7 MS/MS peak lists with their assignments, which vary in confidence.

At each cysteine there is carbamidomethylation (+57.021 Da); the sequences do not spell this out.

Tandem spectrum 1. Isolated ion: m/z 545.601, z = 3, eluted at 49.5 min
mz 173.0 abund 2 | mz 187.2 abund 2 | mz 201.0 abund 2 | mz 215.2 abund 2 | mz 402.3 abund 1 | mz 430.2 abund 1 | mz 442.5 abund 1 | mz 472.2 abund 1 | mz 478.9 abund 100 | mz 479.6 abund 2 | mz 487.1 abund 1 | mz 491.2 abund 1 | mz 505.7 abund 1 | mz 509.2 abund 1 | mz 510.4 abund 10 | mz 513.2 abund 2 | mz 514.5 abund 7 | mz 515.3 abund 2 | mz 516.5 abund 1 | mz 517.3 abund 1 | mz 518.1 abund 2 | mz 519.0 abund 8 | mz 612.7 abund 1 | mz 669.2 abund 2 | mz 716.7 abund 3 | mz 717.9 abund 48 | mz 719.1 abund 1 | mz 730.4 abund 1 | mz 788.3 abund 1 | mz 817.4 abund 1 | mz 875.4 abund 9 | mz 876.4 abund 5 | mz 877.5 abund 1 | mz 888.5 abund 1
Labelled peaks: 717.9 [y(12) 2+]; 716.7 [b(13)-H2O 2+]; 173.0 [a(2)]
Sequences that fit: {"SIPLDEGEDEAQR[+10.0083]R[+10.0083]": "more likely than not"}

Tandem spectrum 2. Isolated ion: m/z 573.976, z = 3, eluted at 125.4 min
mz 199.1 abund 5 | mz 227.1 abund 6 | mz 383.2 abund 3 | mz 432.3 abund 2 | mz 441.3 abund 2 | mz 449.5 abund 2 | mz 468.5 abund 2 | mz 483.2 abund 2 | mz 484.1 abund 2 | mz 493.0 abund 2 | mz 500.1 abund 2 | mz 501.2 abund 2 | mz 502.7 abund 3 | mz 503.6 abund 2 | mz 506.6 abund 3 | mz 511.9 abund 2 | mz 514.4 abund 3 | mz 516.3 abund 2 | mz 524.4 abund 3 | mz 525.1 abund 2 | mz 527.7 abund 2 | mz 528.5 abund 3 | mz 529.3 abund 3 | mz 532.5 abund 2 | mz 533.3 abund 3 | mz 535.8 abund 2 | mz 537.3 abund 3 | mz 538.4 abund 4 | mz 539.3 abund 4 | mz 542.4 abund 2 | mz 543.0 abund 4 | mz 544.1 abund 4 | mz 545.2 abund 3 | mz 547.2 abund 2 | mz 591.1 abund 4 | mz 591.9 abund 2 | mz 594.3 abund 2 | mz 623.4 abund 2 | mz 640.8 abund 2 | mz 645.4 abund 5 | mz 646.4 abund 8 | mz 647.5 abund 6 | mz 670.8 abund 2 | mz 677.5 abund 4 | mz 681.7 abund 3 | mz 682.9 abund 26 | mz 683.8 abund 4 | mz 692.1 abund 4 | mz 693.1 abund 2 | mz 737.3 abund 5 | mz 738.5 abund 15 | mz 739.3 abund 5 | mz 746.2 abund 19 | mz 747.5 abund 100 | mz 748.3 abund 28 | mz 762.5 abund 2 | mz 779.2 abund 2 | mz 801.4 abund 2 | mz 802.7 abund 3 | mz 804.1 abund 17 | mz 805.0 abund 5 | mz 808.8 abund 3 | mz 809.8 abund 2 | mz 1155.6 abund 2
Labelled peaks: 591.1 [y(5)]; 692.1 [y(6) +T]; 533.3 [y(9) 2+ +EML]; 682.9 [y(12) 2+ +ALD]; 804.1 [y(14) 2+ +LE]; 738.5 [y(13)-H2O 2+ or b(13)-H2O 2+]; 747.5 [y(13) 2+ or b(13) 2+]; 591.9 [y(5) M+1]; 693.1 [y(6) M+1]
Sequences that fit: {"LLEALDEMLTHDIAK[+8.0142]": "almost certain"}

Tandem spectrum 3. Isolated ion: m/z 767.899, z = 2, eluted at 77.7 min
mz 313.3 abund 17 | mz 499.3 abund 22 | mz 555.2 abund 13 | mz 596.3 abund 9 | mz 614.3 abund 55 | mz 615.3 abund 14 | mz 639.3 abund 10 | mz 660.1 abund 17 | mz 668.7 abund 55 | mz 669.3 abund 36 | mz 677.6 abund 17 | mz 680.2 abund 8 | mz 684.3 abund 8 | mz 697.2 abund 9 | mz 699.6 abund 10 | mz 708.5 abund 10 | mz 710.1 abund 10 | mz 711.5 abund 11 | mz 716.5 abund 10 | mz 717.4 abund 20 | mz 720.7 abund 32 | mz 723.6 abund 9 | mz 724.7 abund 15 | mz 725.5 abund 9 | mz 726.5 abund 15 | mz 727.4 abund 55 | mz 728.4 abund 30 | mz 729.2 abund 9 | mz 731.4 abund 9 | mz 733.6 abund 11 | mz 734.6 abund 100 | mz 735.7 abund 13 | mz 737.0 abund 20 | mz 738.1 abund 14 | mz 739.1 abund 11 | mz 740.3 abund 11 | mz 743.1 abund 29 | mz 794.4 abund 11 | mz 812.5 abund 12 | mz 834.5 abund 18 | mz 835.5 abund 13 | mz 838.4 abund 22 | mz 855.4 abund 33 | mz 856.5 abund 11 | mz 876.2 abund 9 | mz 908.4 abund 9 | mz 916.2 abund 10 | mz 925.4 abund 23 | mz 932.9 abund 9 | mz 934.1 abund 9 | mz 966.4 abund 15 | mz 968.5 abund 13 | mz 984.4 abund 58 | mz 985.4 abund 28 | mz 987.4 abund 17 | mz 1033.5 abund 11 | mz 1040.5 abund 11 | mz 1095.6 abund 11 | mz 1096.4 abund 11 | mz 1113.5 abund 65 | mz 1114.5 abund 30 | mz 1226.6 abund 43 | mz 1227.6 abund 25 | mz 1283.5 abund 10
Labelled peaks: 711.5 [y(12) 2+]; 313.3 [b(3) +IAQ]; 555.2 [b(5) +LE]; 684.3 [b(6) +E]; 812.5 [b(7) +Q]; 925.4 [b(8) +L]; 1040.5 [b(9) +D]; 1283.5 [b(11) +NE]; 794.4 [b(7)-H2O]; 908.4 [b(8)-NH3]
Sequences that fit: {"IAQLEEQLDNETK[+4.0251]": "more likely than not"}

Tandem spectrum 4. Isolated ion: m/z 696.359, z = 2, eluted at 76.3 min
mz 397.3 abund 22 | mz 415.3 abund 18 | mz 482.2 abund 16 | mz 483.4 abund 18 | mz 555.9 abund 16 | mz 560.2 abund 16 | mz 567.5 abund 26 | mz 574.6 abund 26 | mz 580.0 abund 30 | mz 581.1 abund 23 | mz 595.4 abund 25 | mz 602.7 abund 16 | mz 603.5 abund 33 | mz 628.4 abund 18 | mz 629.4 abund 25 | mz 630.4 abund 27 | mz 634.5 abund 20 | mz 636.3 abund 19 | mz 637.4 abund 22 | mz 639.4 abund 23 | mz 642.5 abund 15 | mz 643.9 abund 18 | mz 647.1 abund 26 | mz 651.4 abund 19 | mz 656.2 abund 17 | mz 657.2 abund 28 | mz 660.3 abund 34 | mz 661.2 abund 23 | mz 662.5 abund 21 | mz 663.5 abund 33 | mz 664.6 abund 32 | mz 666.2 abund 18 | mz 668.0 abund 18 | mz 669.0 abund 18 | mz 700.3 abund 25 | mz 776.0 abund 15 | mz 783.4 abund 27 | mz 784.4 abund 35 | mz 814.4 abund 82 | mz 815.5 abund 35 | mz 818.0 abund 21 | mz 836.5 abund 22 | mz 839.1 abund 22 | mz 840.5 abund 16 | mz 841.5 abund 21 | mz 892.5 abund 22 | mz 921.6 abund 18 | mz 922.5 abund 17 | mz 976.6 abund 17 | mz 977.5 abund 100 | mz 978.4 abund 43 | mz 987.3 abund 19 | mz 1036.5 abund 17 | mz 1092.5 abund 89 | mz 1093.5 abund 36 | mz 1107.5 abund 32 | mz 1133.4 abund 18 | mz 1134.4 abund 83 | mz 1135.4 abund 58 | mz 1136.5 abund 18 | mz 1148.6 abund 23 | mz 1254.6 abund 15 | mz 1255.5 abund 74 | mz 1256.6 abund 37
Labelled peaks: 603.5 [y(5)]; 700.3 [y(6) +P]; 814.4 [y(7) +N]; 977.5 [y(8) +Y]; 1092.5 [y(9) +D]; 1255.5 [y(10) +Y]; 628.4 [y(10) 2+]; 415.3 [b(3) +K[+8.0142]YD]; 560.2 [b(4)-H2O]; 815.5 [y(7) M+1]; 978.4 [y(8) M+1]; 1093.5 [y(9) M+1]; 1256.6 [y(10) M+1]
Sequences that fit: {"K[+8.0142]YDYNPSFAIR[+10.0083]": "almost certain"}

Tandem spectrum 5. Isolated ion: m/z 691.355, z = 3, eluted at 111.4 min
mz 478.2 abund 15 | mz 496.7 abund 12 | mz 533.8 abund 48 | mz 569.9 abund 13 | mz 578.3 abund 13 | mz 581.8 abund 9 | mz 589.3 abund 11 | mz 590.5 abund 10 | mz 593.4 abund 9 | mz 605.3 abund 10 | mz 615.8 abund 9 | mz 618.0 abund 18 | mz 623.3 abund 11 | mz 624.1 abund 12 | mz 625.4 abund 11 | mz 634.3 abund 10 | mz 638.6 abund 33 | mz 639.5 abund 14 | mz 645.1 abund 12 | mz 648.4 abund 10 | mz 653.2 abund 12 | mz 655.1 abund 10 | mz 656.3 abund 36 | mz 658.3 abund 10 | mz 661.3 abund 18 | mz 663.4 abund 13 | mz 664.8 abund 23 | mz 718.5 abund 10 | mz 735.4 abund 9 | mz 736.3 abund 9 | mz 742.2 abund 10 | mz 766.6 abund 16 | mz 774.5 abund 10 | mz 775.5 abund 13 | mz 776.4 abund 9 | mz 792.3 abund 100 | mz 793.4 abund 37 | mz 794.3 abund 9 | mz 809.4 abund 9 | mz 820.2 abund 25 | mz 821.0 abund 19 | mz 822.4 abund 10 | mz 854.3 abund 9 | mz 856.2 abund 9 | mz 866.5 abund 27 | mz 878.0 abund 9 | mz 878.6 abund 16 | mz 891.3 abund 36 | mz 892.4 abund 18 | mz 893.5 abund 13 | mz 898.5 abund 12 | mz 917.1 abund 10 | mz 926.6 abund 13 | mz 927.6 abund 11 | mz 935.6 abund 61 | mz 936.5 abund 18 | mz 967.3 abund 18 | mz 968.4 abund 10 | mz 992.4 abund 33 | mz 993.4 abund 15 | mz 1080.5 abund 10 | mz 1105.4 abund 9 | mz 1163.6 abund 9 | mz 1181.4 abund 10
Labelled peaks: 478.2 [y(3) +HWK[+8.0142]]; 735.4 [y(5) +QE]; 792.3 [y(6) +G]; 891.3 [y(7) +V]; 992.4 [y(8) +T]; 1105.4 [y(9) +L]; 742.2 [y(12) 2+ +K[+8.0142]EL]; 878.0 [y(15) 2+ +DGV]; 935.6 [y(16) 2+ +D]; 854.3 [b(8)]; 1080.5 [b(10) +LL]; 866.5 [b(16) 2+]; 793.4 [y(6) M+1]; 892.4 [y(7) M+1]; 993.4 [y(8) M+1]
Sequences that fit: {"AMDDGVK[+8.0142]ELLTVGQEHWK[+8.0142]": "almost certain"}

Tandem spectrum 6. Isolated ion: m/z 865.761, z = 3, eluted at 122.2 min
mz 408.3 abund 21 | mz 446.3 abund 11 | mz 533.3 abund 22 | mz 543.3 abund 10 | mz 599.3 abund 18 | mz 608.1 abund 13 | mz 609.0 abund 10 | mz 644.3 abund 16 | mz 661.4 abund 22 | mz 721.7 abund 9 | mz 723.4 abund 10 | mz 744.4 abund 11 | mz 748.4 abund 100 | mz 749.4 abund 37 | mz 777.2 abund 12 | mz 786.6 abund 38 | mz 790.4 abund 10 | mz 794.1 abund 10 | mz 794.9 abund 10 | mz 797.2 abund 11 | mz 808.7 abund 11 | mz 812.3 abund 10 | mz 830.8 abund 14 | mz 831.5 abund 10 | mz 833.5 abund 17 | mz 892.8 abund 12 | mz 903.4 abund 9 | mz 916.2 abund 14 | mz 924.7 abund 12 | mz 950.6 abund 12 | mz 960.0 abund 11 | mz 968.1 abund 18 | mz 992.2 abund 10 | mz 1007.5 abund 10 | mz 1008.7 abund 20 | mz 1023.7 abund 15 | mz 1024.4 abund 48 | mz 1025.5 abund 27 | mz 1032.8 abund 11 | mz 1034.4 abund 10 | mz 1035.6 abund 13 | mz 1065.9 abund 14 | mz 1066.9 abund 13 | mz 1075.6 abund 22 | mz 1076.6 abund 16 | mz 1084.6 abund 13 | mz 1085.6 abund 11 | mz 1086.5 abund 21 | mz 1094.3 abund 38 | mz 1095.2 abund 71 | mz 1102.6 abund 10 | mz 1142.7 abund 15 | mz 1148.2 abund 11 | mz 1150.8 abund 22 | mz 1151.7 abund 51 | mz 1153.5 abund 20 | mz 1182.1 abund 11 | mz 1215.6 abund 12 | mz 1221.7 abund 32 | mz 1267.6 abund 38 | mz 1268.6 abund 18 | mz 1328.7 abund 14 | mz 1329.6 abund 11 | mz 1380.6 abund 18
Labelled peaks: 446.3 [y(3) +YQK[+8.0142]]; 533.3 [y(4) +S]; 661.4 [y(5) +Q]; 748.4 [y(6) +S]; 1024.4 [y(8) +YL]; 1153.5 [y(9) +E]; 1267.6 [y(10) +N]; 1380.6 [y(11) +I]; 916.2 [y(15) 2+]; 1008.7 [y(17) 2+ +NA]; 1065.9 [y(18) 2+ +D]; 1094.3 [y(19) 2+ +G]; 1102.6 [b(10)]; 1215.6 [b(11) +I]; 1328.7 [b(12) +I]; 786.6 [b(14) 2+ +NE]; 924.7 [b(16) 2+ +YL]; 968.1 [b(17) 2+ +S]; 1075.6 [b(19) 2+ +QS]; 644.3 [y(5)-NH3]; 1007.5 [y(8)-NH3]; 599.3 [b(11)-H2O 2+]; 1148.2 [b(20)-H2O 2+]; 749.4 [y(6) M+1]; 1025.5 [y(8) M+1]; 1268.6 [y(10) M+1]; 1329.6 [b(12) M+1]
Sequences that fit: {"M[+15.9949]FLGDNAHLSIINEYLSQSYQK[+8.0142]": "almost certain"}

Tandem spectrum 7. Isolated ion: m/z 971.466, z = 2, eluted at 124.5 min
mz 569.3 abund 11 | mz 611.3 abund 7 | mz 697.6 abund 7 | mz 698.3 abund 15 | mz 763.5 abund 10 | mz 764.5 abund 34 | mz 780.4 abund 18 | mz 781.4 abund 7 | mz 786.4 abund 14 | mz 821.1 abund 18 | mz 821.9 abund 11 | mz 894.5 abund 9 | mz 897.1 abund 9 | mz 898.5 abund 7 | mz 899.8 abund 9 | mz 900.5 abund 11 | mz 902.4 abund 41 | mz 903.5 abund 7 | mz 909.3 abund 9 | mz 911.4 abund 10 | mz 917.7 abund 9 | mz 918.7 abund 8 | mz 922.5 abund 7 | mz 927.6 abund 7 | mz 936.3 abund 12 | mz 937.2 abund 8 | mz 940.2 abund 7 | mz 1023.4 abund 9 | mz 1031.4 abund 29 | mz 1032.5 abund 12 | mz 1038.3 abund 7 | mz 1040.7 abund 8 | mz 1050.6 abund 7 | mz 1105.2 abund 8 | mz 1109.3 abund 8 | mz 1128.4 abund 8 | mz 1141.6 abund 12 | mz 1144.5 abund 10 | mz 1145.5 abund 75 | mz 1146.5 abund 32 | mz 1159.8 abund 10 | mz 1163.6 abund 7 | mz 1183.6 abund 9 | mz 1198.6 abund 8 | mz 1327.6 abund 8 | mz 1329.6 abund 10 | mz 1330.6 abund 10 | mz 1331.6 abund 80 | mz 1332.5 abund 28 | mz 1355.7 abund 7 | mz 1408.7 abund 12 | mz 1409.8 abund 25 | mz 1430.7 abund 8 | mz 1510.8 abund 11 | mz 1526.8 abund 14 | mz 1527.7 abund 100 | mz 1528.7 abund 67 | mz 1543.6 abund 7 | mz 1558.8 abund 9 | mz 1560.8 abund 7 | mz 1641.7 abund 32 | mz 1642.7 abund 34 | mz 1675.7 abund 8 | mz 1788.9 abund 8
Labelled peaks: 569.3 [y(4)]; 698.3 [y(5) +E]; 902.4 [y(7) +GF]; 1031.4 [y(8) +E]; 1145.5 [y(9) +N]; 1331.6 [y(10) +W]; 1430.7 [y(11) +V]; 1527.7 [y(12) +P]; 764.5 [y(12) 2+]; 1641.7 [y(13) +N]; 611.3 [b(6)]; 911.4 [b(8) +WN]; 1128.4 [y(9)-NH3]; 780.4 [b(7)-NH3]; 1023.4 [b(9)-NH3]; 1355.7 [b(12)-H2O]; 781.4 [b(7)-NH3 M+1]; 903.5 [y(7) M+1]; 1032.5 [y(8) M+1]; 1146.5 [y(9) M+1]; 1332.5 [y(10) M+1]; 1528.7 [y(12) M+1]; 1642.7 [y(13) M+1]
Sequences that fit: {"NSVNPVWNEGFEWDLK[+8.0142]": "almost certain"}

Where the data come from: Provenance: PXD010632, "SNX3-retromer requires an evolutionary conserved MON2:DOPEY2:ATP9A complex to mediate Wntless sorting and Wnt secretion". Derived from Homo sapiens. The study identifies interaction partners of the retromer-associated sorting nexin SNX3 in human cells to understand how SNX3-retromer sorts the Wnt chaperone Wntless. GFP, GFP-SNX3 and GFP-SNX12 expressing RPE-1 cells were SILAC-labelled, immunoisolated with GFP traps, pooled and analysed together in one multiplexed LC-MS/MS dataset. Conditions of this sample: strain: RPE-1; material: cell lysate; extract: GFP nanotrap immunoprecipitation; silac channels: GFP (light), GFP-SNX3 (medium), GFP-SNX12 (heavy). The proteins underwent trypsin digestion. The instrument was LTQ Orbitrap Velos, and the fragmentation method was CID. MS2 resolution: low (0.5 m/z tolerance).